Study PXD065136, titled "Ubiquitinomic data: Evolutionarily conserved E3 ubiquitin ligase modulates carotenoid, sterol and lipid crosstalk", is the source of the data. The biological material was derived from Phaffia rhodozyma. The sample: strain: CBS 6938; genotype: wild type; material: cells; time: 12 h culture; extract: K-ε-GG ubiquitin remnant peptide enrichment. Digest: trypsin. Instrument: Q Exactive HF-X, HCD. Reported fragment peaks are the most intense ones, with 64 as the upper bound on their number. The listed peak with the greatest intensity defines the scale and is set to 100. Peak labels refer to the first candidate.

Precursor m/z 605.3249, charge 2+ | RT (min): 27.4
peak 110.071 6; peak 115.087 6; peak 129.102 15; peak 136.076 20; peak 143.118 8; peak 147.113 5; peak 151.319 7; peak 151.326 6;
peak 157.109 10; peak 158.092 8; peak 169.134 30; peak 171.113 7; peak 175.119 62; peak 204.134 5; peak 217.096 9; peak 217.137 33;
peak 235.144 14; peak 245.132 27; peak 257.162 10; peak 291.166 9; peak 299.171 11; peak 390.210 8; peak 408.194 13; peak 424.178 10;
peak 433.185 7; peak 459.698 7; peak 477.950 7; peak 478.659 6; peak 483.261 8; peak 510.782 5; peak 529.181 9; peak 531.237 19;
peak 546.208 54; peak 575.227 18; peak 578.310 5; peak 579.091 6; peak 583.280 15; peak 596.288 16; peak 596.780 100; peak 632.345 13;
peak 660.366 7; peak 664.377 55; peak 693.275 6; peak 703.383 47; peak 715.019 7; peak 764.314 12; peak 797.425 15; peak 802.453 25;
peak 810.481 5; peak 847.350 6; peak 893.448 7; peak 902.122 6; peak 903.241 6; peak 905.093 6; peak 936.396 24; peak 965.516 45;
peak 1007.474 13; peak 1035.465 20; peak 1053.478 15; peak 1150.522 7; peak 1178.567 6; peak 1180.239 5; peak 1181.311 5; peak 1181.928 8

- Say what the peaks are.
  136.076	Imm-Y
157.109	y1-H2O
158.092	y1-NH3
175.119	y1
217.137	a2
245.132	b2
390.210	y3
408.194	b3
483.261	y7^2
632.345	y4
703.383	y5
802.453	y6
965.516	y7

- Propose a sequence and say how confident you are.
  LMYVAK[+114.0429]QSR
Confidence: 99%

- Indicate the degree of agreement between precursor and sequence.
  The theoretical m/z is 605.3241, which gives an error of +1.4 ppm.

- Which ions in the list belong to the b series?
  b2 and b3.